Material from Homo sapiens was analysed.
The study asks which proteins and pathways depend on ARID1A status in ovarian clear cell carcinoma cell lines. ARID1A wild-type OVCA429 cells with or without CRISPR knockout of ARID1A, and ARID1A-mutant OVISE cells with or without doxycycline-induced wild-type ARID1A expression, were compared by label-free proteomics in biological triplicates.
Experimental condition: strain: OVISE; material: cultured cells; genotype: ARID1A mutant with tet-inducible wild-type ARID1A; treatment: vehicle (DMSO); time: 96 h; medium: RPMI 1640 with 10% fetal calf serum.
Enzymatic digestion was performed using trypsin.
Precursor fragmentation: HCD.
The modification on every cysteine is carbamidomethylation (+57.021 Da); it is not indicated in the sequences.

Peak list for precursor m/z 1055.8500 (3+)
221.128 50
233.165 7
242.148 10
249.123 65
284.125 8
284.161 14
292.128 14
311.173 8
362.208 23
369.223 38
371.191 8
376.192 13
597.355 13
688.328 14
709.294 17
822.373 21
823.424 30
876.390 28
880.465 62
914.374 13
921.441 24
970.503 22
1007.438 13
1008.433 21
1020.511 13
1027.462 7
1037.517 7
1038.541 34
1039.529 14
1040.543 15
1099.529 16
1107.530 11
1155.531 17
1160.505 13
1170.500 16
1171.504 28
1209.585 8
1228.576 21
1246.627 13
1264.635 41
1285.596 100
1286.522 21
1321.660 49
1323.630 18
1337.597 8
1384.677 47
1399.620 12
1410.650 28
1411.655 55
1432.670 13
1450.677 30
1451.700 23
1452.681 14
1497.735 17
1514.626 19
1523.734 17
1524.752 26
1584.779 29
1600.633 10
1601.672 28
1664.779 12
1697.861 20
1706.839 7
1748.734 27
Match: VFPNEEDLTDLQVTIEGPEGTPYAGGLFR with an M+1 precursor [0.50] or VFPNEEDLTDLQ[Deamidated]VTIEGPEGTPYAGGLFR [0.10] or another sequence or form [0.40]
The extra dalton could be deamidation or an isotope peak.
Neutral mass: 3164.528 Da (M+1 peak)
Assigned peaks under the best match: 284.125 is EGP internal, 292.128 is YAG internal, 880.465 is y8, 1020.511 is y10-H2O, 1027.462 is b9-H2O, 1038.541 is y10, 1160.505 is b10, 1246.627 is y12-H2O, 1264.635 is y12, 1321.660 is y13, 1432.670 is y14-H2O, 1450.677 is y14, 1524.752 is y28-NH3^2